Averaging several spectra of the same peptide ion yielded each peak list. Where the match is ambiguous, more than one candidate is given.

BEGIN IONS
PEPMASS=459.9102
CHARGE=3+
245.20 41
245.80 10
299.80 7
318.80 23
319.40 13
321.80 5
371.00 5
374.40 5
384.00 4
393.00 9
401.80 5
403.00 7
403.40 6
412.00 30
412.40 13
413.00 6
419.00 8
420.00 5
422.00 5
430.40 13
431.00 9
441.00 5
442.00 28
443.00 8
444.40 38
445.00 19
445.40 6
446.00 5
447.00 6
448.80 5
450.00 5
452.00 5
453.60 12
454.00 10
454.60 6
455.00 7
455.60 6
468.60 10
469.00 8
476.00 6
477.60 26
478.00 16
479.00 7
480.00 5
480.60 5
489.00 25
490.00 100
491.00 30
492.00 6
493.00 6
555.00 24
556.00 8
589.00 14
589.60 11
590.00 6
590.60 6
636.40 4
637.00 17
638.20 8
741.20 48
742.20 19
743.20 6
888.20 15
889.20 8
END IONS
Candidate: AEAGLLGEFPAFR [99%]
Formula: C64H96N16O18; Monoisotopic mass: 1376.7089 Da; Intensity explained: 50%; Order not fixed by the main ion series: A1-E2, A3-L5, G7-E8, A11-R13
Fragment ions: 371.00 -> b8++; 393.00 -> y3; 412.00 -> y7++; 442.00 -> b5; 443.00 -> b5 iso1; 444.40 -> b9++; 454.00 -> parent-H2O+++; 468.60 -> y8++; 490.00 -> y4; 491.00 -> y4 iso1; 555.00 -> b6; 556.00 -> b6 iso1; 589.00 -> y11++; 637.00 -> y5; 741.20 -> b8; 742.20 -> b8 iso1; 888.20 -> b9; 889.20 -> b9 iso1

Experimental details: Material from Danio rerio was analysed. How were the ions fragmented? By CID. The fragment scans are low resolution (about ±0.5 m/z).